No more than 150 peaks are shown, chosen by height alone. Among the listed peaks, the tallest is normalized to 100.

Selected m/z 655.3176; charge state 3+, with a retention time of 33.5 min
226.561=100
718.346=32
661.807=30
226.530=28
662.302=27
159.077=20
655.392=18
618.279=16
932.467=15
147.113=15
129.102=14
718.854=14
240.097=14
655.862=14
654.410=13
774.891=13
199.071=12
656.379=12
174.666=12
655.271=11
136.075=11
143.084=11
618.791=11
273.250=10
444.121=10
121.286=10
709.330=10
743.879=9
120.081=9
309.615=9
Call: ASEQLLSSDTHTNTANFK - 0.90
Precursor mass error: +1.4 ppm | Protein: 60S ribosomal export protein NMD3 (FOMPIDRAFT_1038246, S8DU21) | Protein positions: 218-235 | Order taken from the database: A1-S2, E3-Q4, S8-T10, H11-F17
Peak labels: 120.081 immonium F | 129.102 y1-H2O | 147.113 y1 | 159.077 b2 | 618.279 y11 2+ | 661.807 y12 2+ | 709.330 y13-H2O 2+ | 718.346 y13 2+ | 718.854 y13 2+ isotope | 774.891 y14 2+ | 932.467 y8

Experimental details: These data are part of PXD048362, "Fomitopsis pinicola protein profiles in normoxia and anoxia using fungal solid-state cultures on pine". Species sampled: Fomitopsis pinicola. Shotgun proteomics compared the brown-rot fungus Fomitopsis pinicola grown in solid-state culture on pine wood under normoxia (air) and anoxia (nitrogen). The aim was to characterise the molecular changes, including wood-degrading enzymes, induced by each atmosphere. The proteins underwent trypsin digestion. MS instrument: Orbitrap Exploris 480.